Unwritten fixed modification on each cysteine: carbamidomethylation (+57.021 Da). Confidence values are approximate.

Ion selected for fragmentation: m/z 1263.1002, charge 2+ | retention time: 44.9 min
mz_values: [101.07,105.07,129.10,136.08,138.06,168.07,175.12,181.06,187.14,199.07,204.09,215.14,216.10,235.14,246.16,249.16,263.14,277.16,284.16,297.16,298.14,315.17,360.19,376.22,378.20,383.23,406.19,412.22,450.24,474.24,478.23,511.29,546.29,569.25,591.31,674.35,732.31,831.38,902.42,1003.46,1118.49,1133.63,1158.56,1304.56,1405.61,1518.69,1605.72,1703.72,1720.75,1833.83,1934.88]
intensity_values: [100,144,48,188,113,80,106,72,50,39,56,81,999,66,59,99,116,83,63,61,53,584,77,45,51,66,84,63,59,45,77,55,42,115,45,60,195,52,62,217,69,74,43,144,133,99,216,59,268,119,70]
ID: SQVYLTLN[Deamidated]SLTGEDTAVYYCAR (confidence 99%)
PTMs: deamidation on N8 | Share of listed intensity explained: 84% | Bonds covered: 19 of 21 | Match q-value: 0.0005 | Protein match: Ig mu chain C region (IGHM, A0A3Q2H908) | Residues: 95-116 | Taxon: Equus caballus | Observed mass: 2524.186 Da
Labelled peaks: 175.12: y1 +R, 246.16: y2 +A, 406.19: y3 +C, 569.25: y4 +Y, 732.31: y5 +Y, 831.38: y6 +V, 902.42: y7 +A, 1003.46: y8 +T, 1118.49: y9 +D, 1304.56: y11 +GE, 1405.61: y12 +T, 1518.69: y13 +L, 1605.72: y14 +S, 1720.75: y15 +N[Deamidated], 1833.83: y16 +L, 1934.88: y17 +T, 216.10: b2 +SQ, 315.17: b3 +V, 478.23: b4 +Y, 591.31: b5 +L, 1703.72: y15-NH3, 199.07: b2-NH3, 297.16: b3-H2O, 298.14: b3-NH3, 674.35: b6-H2O, 450.24: a4, 187.14: int(LT-CO), 215.14: int(LT), 235.14: int(VY-CO), 249.16: int(YL-CO), 263.14: int(VY), 277.16: int(YL), 360.19: int(YLT-H2O), 376.22: int(VYL), 378.20: int(YLT), 101.07: imm Q, 136.08: imm Y

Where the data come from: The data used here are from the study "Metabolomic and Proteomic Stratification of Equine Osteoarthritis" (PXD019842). The biological material was derived from Equus caballus. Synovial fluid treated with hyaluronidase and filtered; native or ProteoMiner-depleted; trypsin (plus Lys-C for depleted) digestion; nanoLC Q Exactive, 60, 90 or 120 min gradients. Experimental condition: material: synovial fluid; extract: native (no depletion). The protease here was trypsin. Mass spectrometer used: Q Exactive.